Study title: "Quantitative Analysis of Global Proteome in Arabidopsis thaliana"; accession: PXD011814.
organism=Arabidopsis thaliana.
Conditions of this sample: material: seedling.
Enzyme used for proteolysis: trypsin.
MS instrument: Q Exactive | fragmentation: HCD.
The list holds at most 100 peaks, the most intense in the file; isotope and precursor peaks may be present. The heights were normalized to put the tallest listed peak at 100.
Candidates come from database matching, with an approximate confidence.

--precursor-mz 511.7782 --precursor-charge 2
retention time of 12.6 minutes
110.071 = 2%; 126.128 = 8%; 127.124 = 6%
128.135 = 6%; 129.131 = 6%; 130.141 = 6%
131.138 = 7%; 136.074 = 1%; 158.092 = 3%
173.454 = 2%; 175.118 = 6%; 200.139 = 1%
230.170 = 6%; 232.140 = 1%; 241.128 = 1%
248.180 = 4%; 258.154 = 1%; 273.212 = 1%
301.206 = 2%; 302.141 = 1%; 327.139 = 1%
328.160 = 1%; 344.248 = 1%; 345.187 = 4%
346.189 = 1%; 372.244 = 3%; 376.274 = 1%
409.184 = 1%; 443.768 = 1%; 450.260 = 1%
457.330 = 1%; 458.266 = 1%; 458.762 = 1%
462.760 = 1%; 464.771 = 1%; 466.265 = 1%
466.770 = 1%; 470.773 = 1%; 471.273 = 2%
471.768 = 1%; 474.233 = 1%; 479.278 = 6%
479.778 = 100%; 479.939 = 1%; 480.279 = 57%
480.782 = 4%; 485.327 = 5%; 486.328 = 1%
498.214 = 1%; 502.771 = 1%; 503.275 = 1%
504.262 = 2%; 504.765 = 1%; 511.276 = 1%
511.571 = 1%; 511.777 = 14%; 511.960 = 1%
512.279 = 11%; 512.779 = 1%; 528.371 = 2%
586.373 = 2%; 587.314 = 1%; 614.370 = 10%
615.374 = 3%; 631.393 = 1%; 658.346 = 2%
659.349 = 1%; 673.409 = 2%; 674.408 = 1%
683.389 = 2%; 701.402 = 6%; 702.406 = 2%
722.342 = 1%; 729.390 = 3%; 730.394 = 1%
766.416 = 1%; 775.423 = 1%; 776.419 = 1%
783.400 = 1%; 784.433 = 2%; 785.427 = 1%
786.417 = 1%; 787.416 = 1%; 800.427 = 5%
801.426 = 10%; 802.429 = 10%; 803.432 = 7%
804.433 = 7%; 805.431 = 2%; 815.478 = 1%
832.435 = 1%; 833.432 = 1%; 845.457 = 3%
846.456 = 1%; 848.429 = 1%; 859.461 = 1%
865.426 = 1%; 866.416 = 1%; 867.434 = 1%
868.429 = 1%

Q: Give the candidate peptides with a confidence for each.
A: [+229.1629]-AALESM[+15.9949]R, probability 0.99

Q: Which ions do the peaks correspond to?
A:
reporter: 126.13
reporter: 127.12
reporter: 128.14
reporter: 129.13
reporter: 130.14
reporter: 131.14
y1-NH3: 158.09
y1: 175.12
tag ion: 230.17
y2-CH4SO: 258.15
a1: 273.21
b1: 301.21
a2: 344.25
y3-CH4SO: 345.19
y3-CH4SO iso1: 346.19
b2: 372.24
y3: 409.18
a3: 457.33
precursor-CH4SO^2: 479.78
precursor-CH4SO^2 iso1: 480.28
precursor-CH4SO^2 iso2: 480.78
b3: 485.33
b3 iso1: 486.33
precursor-H2O^2: 502.77
precursor^2: 511.78
precursor^2 iso1: 512.28
precursor^2 iso2: 512.78
a4: 586.37
y5-CH4SO: 587.31
b4: 614.37
b4 iso1: 615.37
y6-CH4SO: 658.35
y6-CH4SO iso1: 659.35
a5: 673.41
a5 iso1: 674.41
b5-H2O: 683.39
b5: 701.40
b5 iso1: 702.41
y6: 722.34
b6-CH4SO: 784.43
b6: 848.43